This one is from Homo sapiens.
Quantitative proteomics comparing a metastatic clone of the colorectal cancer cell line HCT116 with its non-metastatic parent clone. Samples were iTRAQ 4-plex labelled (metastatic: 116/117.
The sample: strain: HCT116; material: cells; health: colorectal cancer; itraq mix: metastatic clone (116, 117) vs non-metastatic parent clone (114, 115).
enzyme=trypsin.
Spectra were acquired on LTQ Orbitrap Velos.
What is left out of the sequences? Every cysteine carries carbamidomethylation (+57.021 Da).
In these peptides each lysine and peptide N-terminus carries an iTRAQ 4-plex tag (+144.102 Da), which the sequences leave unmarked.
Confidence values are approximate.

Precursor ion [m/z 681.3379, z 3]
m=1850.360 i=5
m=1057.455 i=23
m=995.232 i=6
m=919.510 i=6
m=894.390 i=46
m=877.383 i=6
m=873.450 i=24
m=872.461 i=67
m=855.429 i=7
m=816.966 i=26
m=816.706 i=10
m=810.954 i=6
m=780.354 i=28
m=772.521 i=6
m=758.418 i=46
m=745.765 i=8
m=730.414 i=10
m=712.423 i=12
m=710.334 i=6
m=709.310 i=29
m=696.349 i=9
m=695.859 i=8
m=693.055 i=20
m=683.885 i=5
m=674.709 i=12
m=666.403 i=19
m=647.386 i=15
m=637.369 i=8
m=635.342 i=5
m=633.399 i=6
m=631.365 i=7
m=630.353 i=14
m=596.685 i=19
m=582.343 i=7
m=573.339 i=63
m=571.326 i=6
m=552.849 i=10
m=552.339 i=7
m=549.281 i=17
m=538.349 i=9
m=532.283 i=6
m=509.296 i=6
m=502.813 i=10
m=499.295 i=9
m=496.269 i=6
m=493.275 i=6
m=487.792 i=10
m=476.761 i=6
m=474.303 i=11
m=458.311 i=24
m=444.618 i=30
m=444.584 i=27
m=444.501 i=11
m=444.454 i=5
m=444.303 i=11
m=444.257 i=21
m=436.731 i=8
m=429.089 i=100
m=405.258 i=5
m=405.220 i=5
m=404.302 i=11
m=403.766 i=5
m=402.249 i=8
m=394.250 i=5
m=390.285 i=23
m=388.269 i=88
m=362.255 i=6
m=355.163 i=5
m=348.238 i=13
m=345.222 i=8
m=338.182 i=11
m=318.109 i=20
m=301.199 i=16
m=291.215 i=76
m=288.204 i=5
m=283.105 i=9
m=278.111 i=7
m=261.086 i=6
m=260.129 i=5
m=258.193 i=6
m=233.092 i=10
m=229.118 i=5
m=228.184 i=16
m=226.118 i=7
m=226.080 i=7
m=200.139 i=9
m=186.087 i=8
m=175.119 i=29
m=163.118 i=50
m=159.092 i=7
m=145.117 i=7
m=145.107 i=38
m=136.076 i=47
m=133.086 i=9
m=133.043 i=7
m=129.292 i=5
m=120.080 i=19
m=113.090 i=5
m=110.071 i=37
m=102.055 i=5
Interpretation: LSLDGQNIYNACCTLR
Assignment confidence: 0.99
Precursor error: +3.7 ppm; Bond coverage: 14 of 15; From protein: Polypyrimidine tract-binding protein 1 (PTBP1, P26599); Residues: 239-254; Organism: Homo sapiens; Neutral mass: 2040.992 Da; Stretches of unproven order: C13-T14
Fragment annotation: y1 (175.119), y2 (288.204), y4 (549.281), y5 (709.310), y5++ (355.163), y6 (780.354), y7 (894.390), y8 (1057.455), b1 (258.193), b2 (345.222), b3 (458.311), b4 (573.339), b5 (630.353), b6 (758.418), b7 (872.461), b7-NH3 (855.429), immonium C(cam) (133.043), immonium Y (136.076), intact tag (145.107)